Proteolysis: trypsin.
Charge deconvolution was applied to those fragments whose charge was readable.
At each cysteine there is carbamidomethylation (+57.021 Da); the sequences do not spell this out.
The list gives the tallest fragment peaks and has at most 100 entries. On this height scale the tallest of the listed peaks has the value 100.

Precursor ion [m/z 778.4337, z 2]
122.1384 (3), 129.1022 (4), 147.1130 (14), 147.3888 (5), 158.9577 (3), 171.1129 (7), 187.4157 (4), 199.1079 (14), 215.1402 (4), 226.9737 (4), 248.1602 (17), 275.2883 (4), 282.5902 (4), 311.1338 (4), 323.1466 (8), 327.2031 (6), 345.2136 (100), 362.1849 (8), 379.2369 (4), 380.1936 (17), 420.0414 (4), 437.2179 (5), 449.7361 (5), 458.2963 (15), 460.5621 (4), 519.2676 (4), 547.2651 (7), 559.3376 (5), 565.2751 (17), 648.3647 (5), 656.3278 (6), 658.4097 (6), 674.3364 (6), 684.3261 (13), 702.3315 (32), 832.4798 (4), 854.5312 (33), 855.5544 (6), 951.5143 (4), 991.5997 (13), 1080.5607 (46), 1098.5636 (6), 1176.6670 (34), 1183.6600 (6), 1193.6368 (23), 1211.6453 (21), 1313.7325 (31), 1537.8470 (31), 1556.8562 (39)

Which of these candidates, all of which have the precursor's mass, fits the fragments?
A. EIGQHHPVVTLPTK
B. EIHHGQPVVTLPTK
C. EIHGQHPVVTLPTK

C, namely EIHGQHPVVTLPTK.

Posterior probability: 99%
Labelled peaks: 129.1022 (y1-H2O) | 147.1130 (y1) | 171.1129 (internal PT-CO) | 199.1079 (internal PT) | 215.1402 (a2) | 248.1602 (y2) | 323.1466 (internal HGQ) | 327.2031 (y3-H2O) | 345.2136 (y3) | 362.1849 (b3-H2O) | 380.1936 (b3) | 437.2179 (b4) | 449.7361 (b8^2+) | 458.2963 (y4) | 547.2651 (b5-H2O) | 559.3376 (y5) | 565.2751 (b5) | 648.3647 (y12-H2O^2+) | 658.4097 (y6) | 674.3364 (a6) | 684.3261 (b6-H2O) | 702.3315 (b6) | 854.5312 (y8) | 991.5997 (y9) | 1080.5607 (b10-H2O) | 1098.5636 (b10) | 1176.6670 (y11) | 1183.6600 (a11) | 1193.6368 (b11-H2O) | 1211.6453 (b11) | 1313.7325 (y12)